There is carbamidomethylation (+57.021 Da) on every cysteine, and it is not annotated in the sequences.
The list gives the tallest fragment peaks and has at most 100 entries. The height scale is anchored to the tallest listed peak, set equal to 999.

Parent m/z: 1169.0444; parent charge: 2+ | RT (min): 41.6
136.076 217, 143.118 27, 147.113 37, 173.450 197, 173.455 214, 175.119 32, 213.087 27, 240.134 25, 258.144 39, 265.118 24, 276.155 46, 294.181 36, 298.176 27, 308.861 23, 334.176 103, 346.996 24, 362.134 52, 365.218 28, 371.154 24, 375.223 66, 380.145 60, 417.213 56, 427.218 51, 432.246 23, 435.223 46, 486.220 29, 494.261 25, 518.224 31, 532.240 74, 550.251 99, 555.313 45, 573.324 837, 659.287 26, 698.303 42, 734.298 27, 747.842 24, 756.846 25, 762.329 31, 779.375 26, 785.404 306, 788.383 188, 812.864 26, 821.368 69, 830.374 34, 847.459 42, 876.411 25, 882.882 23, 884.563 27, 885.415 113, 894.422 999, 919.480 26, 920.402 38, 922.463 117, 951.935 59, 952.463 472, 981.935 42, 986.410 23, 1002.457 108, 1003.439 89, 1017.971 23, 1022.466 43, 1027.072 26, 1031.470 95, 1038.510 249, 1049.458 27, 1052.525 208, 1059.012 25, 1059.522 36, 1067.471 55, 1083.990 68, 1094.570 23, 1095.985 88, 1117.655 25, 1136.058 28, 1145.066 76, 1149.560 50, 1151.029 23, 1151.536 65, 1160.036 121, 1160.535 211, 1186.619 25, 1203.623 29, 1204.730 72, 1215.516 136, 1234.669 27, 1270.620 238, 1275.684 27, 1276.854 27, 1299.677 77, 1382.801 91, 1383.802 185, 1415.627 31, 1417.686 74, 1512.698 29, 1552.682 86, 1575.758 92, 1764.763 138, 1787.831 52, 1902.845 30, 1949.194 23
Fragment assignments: [(136.076, "imm. Y"), (143.118, "a2"), (147.113, "y1"), (213.087, "internal DP"), (258.144, "y2-H2O"), (265.118, "internal YT"), (276.155, "y2"), (298.176, "internal PTV"), (334.176, "b3"), (362.134, "internal YTD-H2O"), (371.154, "internal PDGT"), (375.223, "y3"), (380.145, "internal YTD"), (417.213, "b4-H2O"), (427.218, "internal PTVE"), (435.223, "b4"), (486.220, "internal PNHH"), (518.224, "internal PDGTF"), (532.240, "b5-H2O"), (550.251, "b5"), (555.313, "y5-H2O"), (573.324, "y5"), (698.303, "internal PNHHPD"), (762.329, "b7"), (779.375, "y14-H2O++"), (785.404, "y7"), (788.383, "y14++"), (882.882, "b16++"), (885.415, "y16-H2O++"), (894.422, "y16++"), (920.402, "b9"), (922.463, "y8"), (951.935, "y17++"), (981.935, "b18++"), (1002.457, "y18++"), (1022.466, "b19-H2O++"), (1031.470, "b19++"), (1049.458, "b10-H2O"), (1059.522, "y9"), (1067.471, "b10"), (1083.990, "y19++"), (1095.985, "b20++"), (1160.036, "parent-H2O++"), (1160.535, "parent-NH3++"), (1270.620, "y11"), (1415.627, "b13"), (1417.686, "y12"), (1552.682, "b14"), (1575.758, "y14"), (1764.763, "b16"), (1787.831, "y16"), (1902.845, "y17")]
Proposed peptide: GLYTDPDGTFPNHHPDPTVEK [0.99]
Modified residues: none | Elemental formula: C104H149N27O35 | Backbone bonds with an ion: 14 of 20 | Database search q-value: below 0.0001 | Protein: Phosphomannomutase / phosphoglucomutase (SMUL_2488, A0AA86DYX0) | Organism: Sulfurospirillum multivorans | Precursor neutral mass: 2336.074 Da

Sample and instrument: The study covers Sulfurospirillum multivorans and Sulfurospirillum cavolei NBRC 109482. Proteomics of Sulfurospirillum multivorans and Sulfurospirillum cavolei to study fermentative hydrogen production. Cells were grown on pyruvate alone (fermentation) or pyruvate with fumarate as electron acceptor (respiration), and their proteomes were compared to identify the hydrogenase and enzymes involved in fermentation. The peptides come from proteins digested with trypsin. Acquired on Orbitrap Fusion with HCD.